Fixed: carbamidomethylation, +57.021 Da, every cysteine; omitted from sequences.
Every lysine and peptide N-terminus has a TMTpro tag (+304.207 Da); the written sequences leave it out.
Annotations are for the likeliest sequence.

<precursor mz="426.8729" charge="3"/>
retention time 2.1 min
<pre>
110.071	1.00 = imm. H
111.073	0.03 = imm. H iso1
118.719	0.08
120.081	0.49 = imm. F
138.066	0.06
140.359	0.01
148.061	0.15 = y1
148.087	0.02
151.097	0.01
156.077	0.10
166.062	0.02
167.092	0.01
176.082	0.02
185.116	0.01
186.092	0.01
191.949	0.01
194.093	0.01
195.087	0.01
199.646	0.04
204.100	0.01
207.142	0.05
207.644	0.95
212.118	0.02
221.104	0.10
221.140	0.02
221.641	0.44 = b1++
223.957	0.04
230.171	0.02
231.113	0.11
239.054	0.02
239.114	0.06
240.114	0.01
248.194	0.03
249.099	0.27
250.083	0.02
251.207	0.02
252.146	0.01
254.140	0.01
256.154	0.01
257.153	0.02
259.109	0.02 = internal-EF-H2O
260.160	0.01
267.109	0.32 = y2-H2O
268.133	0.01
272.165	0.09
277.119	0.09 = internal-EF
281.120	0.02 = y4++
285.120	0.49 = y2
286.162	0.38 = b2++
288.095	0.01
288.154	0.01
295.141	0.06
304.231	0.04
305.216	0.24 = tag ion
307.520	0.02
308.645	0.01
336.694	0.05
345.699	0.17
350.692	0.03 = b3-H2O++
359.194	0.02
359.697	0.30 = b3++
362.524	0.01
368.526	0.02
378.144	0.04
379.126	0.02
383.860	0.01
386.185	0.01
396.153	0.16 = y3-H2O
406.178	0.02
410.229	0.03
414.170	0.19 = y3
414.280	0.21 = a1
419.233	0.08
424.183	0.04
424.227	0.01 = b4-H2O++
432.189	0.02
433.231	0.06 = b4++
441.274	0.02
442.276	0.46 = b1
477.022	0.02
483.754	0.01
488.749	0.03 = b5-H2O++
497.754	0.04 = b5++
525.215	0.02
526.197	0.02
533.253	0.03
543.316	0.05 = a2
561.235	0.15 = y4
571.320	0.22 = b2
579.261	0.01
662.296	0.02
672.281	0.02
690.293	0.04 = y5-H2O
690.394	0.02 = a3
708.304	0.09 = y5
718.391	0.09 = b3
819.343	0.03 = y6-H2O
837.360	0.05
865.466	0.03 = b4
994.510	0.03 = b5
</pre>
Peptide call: HEFFEHE
Chance of being right: 0.90
Alternative assignments: none in contention
Modified residues: only the fixed ones
Precursor mass error: -2.6 ppm
Intensity explained: 64%
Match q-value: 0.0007
Protein match: Protein S100-B (S100B, P04271)
Residues: 86-92
Protein's organism: Homo sapiens
Measured neutral mass: 1277.597 Da
Termini: one end was not made by the enzyme
Stretches of unproven order: none

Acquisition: Species of origin: Homo sapiens. Recorded for this sample: run type: fraction series; material: spinal cord tissue; extract: high-pH reversed-phase peptide fraction; fraction: 43. Proteins were proteolysed with trypsin. Mass spectrometer: Orbitrap Astral. Fragmentation method: HCD.